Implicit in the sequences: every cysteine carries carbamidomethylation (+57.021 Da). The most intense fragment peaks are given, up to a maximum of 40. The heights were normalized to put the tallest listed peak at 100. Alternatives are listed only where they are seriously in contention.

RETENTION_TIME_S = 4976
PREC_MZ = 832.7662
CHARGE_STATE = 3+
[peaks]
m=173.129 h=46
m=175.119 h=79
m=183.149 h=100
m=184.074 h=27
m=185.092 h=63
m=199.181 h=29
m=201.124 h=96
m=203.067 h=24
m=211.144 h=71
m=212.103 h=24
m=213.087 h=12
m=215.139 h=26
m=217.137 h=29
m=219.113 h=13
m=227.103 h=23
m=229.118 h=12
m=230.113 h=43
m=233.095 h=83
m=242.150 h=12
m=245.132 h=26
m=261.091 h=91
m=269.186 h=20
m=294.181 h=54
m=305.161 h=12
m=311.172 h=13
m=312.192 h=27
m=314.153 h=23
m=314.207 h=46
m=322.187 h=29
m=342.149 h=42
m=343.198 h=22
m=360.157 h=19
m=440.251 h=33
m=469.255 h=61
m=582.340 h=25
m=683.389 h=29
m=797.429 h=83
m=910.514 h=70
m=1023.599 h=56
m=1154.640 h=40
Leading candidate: EMVSDLDPLTQLMLINTIFFR, 0.99
Modified residues: none | Formula: C113H182N26O33S2 | Error: -1.5 ppm | Explained intensity: 85% | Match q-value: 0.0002 | Precursor neutral mass: 2495.277 Da | Stretches of unproven order: E1-M2, S4-L12
Fragment assignments: 175.119: y1; 322.187: y2; 469.255: y3; 582.340: y4; 683.389: y5; 797.429: y6; 910.514: y7; 1023.599: y8; 1154.640: y9; 261.091: b2; 360.157: b3; 305.161: y2-NH3; 342.149: b3-H2O; 233.095: a2; 183.149: internal PL-CO; 185.092: internal DP-CO; 201.124: internal DL-CO; 203.067: internal SD; 211.144: internal PL; 212.103: internal TQ-H2O; 213.087: internal DP; 215.139: internal LT; 217.137: internal LM-CO; 229.118: internal DL; 230.113: internal TQ; 242.150: internal QL; 245.132: internal LM; 294.181: internal PLT-H2O; 312.192: internal PLT; 343.198: internal LTQ; 440.251: internal PLTQ

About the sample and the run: Sample details: organism: Vibrio anguillarum. Cleaved with trypsin. The spectra come from Q Exactive, and fragmentation was by HCD.